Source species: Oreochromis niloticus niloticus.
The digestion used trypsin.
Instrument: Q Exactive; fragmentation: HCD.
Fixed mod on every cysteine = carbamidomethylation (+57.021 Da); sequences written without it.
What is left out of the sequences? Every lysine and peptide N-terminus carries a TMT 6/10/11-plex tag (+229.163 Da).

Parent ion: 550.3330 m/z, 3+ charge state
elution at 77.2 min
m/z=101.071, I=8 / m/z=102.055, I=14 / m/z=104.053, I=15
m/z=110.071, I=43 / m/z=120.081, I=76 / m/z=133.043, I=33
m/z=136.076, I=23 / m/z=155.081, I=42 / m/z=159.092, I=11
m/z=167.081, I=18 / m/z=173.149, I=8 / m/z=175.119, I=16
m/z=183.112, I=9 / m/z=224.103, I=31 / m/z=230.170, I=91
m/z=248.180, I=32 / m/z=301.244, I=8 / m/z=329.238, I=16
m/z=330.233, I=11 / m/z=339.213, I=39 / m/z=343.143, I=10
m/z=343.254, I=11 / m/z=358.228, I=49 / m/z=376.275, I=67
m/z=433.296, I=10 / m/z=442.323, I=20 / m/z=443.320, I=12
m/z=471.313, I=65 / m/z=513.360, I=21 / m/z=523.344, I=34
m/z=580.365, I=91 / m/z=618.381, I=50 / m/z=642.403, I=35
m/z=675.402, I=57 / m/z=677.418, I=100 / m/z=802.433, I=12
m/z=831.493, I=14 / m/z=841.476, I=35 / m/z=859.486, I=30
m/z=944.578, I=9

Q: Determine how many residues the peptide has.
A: A total of 11 residues.

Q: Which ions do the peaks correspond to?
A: [(376.28, "y1 +K"), (523.34, "y2 +F"), (580.37, "y3 +G"), (677.42, "y4 +P"), (339.21, "y4^2"), (358.23, "b1 +Q"), (471.31, "b2 +L"), (618.38, "b3 +F"), (675.40, "b4 +G"), (859.49, "b6 +PS"), (841.48, "b6-H2O"), (330.23, "a1"), (443.32, "a2"), (831.49, "a6"), (155.08, "int. GP"), (101.07, "imm. Q"), (120.08, "imm. F"), (230.17, "cleaved tag")]

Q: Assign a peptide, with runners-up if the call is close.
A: QLFGPSIPGFK (almost certain)

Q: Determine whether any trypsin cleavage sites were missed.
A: No, none.

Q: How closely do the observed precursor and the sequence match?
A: Theoretical m/z = 550.3324, thus error = +1.1 ppm.